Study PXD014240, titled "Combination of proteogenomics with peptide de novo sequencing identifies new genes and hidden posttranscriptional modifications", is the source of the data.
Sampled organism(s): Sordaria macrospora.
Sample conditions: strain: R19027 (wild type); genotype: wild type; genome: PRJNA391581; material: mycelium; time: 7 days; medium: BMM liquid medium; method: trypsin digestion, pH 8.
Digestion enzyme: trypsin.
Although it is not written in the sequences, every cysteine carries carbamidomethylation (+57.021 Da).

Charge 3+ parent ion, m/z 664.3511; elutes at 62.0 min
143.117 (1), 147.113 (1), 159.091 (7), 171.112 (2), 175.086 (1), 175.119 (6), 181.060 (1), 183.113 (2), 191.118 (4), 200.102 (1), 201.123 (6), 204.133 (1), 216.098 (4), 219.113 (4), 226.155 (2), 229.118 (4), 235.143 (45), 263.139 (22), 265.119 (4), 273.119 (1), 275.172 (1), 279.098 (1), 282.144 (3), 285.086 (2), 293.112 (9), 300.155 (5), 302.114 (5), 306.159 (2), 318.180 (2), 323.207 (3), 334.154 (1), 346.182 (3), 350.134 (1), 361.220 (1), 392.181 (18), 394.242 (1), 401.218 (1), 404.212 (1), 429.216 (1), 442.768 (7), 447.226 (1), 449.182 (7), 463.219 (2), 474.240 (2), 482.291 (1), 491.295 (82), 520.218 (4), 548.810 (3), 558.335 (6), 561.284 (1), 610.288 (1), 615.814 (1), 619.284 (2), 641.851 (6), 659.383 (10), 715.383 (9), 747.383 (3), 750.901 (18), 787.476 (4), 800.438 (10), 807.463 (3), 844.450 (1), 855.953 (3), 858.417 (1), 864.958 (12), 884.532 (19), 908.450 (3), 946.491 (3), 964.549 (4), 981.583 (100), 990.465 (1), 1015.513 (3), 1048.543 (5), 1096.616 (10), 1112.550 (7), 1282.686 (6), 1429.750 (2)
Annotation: 175.119 = y(1), 558.335 = y(6), 659.383 = y(7), 787.476 = y(8), 394.242 = y(8)++, 884.532 = y(9), 442.768 = y(9)++, 981.583 = y(10), 491.295 = y(10)++, 1096.616 = y(11), 548.810 = y(11)++, 1282.686 = y(12), 641.851 = y(12)++, 1429.750 = y(13), 715.383 = y(13)++, 750.901 = y(14)++, 800.438 = y(15)++, 864.958 = y(16)++, 946.491 = y(17)++, 263.139 = b(2), 392.181 = b(3), 964.549 = y(10)-NH3, 482.291 = y(10)-H2O++, 855.953 = y(16)-H2O++, 235.143 = a(2), 143.117 = internal VA-CO, 171.112 = internal VA, 191.118 = internal AF-CO, 201.123 = internal EV-CO, 216.098 = internal TGG, 219.113 = internal AF, 226.155 = internal PK, 229.118 = internal EV, 265.119 = internal YE-CO, 273.119 = internal TGGG, 282.144 = internal EVA-H2O, 293.112 = internal YE, 300.155 = internal EVA, 302.114 = internal WD, 306.159 = internal FW-CO, 318.180 = internal VAF, 323.207 = internal PPK, 334.154 = internal FW, 447.226 = internal EVAF, 449.182 = internal FWD, 463.219 = internal YEVA, 520.218 = internal AFWD, 159.091 = Imm-W
Best hit: VYEVAFWDPPKTGGGIVR
Probability correct: 99%
Mods: none
Error: +0.1 ppm
Matched intensity: 90%
Protein: Phenol 2-monooxygenase (SMACR_06784, A0A8S8ZNQ0)
Protein positions: 77-94
Organism: Sordaria macrospora
Measured neutral mass: 1990.031 Da
Residues whose order the peaks leave open: G13-V17